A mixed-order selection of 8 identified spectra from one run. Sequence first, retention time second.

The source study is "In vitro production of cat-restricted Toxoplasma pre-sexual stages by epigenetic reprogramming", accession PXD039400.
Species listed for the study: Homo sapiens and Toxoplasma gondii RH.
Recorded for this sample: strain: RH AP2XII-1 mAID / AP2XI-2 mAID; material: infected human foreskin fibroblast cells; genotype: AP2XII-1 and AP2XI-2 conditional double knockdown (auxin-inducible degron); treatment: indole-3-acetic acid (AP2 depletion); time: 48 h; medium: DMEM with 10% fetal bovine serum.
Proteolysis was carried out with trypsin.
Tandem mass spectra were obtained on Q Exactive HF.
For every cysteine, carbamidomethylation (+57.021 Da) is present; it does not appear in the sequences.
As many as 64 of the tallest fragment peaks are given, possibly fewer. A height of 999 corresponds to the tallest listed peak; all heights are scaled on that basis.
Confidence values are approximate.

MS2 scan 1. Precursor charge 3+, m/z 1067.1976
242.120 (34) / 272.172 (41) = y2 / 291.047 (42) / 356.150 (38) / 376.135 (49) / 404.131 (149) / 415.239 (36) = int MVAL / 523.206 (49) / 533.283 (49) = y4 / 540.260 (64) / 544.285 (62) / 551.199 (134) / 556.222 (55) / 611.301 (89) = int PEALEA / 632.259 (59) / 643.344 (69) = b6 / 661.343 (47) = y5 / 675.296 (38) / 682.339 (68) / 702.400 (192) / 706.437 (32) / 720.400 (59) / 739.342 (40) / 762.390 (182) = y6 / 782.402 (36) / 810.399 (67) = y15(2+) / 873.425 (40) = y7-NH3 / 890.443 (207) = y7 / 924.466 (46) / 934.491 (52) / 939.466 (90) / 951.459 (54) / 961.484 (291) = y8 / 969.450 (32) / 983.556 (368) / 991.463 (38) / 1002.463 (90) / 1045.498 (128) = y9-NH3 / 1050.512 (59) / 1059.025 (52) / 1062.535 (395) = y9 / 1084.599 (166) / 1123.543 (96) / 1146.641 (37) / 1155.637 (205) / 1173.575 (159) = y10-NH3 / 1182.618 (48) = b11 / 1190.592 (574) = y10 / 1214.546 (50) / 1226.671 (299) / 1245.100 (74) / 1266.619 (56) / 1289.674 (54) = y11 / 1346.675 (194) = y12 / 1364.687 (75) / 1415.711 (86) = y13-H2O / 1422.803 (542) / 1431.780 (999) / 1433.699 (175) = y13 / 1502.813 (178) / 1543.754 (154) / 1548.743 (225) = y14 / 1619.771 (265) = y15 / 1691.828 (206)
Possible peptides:
- VMVALEPEALEAAGAQADSGVQTAQTQNFPR | 99%
Recorded at 203.4 min

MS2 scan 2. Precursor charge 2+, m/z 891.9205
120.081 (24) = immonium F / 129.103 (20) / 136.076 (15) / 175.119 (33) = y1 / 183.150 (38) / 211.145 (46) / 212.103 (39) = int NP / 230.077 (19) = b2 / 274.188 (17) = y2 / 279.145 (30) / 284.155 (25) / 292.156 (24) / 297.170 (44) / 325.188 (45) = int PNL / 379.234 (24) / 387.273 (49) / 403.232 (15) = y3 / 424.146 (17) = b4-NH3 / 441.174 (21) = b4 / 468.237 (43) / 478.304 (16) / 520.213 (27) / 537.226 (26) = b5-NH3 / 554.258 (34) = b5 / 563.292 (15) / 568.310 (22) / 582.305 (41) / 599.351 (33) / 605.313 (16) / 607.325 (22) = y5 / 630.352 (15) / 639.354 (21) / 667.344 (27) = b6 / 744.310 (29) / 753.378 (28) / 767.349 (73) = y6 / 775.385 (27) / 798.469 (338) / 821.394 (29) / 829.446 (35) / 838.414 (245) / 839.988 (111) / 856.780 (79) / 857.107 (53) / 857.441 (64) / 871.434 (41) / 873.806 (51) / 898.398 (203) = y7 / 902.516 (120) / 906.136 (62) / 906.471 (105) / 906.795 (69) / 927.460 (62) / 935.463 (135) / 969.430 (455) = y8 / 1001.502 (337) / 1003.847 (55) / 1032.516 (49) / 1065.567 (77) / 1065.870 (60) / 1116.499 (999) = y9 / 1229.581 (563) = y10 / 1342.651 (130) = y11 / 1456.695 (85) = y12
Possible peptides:
- DNPNLLFAMCGFEVR | 99%
Recorded at 252.9 min

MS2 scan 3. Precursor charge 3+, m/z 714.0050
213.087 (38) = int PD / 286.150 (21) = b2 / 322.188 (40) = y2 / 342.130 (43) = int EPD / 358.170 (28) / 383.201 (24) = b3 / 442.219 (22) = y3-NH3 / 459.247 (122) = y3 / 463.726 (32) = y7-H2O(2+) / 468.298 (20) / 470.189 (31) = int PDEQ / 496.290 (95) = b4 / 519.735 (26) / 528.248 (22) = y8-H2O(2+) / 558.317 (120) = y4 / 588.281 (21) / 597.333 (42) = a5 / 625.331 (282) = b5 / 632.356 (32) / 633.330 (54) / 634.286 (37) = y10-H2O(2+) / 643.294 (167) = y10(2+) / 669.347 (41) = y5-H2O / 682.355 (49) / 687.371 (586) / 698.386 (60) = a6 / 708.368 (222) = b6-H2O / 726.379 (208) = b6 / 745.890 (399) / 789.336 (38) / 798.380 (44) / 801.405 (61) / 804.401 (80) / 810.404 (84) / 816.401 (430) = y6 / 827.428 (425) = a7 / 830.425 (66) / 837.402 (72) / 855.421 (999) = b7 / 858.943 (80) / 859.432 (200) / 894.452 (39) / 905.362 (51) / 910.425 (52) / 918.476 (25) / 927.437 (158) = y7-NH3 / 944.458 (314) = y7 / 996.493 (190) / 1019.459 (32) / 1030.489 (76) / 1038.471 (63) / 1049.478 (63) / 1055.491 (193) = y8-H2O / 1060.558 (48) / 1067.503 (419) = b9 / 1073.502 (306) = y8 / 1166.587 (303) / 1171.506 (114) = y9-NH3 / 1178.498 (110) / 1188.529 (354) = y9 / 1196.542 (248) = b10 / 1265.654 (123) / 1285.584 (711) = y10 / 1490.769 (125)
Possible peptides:
- REPLETEPDEQEEVHFR | 99%
Recorded at 59.8 min

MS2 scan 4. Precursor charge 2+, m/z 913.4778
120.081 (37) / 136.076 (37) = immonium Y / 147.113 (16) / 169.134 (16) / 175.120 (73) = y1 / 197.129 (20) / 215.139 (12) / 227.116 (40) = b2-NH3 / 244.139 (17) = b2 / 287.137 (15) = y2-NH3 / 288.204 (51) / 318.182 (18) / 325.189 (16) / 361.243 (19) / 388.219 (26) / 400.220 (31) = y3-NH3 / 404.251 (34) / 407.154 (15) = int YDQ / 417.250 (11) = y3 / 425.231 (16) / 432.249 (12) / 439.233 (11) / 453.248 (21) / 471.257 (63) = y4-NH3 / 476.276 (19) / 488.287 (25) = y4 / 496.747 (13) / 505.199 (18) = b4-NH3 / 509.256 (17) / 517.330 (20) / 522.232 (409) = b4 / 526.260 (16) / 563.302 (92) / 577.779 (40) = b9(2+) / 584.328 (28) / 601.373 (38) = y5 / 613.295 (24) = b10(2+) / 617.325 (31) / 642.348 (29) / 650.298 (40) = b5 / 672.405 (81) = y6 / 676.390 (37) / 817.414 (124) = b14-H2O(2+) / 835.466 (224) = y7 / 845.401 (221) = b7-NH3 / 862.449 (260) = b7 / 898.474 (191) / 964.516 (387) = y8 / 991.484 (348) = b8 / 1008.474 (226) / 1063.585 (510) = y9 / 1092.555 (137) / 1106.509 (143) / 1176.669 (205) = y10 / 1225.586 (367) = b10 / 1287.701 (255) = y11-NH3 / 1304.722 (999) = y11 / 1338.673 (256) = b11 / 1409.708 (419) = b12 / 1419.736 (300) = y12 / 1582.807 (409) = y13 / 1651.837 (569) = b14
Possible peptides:
- SRYDQLVEYALALER | 99%
Recorded at 240.5 min

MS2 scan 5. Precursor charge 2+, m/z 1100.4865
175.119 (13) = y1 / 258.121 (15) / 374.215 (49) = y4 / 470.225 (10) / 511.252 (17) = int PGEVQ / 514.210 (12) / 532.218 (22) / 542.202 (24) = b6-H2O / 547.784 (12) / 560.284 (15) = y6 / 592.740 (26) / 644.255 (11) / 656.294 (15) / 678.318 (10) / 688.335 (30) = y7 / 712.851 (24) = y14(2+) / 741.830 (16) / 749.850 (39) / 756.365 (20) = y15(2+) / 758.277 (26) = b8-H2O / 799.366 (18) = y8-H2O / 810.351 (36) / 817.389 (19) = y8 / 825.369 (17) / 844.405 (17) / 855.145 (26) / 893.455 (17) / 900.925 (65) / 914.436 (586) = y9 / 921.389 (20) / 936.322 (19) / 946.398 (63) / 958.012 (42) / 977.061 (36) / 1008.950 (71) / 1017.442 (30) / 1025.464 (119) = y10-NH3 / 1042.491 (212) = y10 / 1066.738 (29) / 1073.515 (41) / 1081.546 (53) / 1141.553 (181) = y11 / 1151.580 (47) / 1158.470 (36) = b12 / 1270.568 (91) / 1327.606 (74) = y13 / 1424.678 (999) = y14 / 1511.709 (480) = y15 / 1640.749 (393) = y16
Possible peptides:
- GCGEGVESPGEVQPEQADAGAR | 99%
Recorded at 50.8 min

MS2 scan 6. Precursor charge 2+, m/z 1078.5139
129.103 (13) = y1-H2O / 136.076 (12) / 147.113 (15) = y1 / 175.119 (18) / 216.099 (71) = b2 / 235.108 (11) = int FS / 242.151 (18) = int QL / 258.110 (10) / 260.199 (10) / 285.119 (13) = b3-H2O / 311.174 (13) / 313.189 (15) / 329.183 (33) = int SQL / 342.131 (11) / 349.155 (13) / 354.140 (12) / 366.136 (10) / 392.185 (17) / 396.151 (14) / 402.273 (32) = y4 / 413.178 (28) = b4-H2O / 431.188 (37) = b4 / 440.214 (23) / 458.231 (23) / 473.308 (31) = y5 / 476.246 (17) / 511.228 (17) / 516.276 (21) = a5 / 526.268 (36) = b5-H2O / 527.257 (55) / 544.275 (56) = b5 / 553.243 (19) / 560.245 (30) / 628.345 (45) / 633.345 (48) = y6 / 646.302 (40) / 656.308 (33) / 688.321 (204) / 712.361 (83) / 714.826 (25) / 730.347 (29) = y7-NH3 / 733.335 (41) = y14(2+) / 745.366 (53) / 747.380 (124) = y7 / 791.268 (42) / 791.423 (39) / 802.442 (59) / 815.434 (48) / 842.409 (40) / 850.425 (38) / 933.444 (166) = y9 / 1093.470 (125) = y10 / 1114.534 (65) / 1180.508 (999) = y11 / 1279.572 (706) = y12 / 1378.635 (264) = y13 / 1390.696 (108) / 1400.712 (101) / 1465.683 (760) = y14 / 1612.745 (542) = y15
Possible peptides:
- SQSQLFSVVSCGENCAVGVK | 99%
Recorded at 142.6 min

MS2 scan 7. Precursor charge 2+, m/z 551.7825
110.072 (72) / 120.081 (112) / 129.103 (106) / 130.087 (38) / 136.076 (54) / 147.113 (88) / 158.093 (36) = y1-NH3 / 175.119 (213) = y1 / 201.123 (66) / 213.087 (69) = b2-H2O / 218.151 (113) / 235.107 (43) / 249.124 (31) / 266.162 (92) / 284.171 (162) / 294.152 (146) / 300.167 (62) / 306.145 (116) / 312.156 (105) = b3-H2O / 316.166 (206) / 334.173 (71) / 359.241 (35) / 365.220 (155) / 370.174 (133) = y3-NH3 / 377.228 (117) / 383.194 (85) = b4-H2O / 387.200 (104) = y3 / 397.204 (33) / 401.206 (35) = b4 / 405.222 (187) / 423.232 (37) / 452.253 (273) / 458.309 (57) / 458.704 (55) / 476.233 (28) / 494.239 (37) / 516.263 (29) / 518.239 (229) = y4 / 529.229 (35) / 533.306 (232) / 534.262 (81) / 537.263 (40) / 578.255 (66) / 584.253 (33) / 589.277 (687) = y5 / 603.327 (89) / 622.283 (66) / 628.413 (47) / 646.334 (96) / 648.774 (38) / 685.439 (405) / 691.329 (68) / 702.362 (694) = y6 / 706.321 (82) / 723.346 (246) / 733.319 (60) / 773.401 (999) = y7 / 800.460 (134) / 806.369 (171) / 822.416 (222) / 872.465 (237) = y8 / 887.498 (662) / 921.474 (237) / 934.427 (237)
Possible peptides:
- ETVAIAMPDR | 99%
Recorded at 66.1 min

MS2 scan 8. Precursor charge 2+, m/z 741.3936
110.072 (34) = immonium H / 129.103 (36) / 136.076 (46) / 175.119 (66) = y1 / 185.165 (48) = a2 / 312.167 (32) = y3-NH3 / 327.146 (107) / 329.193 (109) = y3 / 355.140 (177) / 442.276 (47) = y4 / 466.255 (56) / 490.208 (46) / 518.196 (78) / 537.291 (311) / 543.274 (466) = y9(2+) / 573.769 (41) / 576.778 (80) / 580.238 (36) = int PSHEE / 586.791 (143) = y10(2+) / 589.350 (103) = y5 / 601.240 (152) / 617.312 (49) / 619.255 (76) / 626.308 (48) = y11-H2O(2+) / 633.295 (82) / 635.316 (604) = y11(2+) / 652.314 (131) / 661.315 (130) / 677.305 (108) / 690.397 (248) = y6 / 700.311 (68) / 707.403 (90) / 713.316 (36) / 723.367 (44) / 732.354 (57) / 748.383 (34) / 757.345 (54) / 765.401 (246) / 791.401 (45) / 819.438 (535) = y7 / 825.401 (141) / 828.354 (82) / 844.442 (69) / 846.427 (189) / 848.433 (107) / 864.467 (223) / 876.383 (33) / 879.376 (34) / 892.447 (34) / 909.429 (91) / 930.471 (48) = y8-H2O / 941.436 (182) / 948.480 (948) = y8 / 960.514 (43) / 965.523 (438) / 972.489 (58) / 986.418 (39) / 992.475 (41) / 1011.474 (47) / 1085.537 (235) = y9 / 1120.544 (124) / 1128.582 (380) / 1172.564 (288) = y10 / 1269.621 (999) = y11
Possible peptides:
- LVPSHEETFLPGR | 99%
Recorded at 67.0 min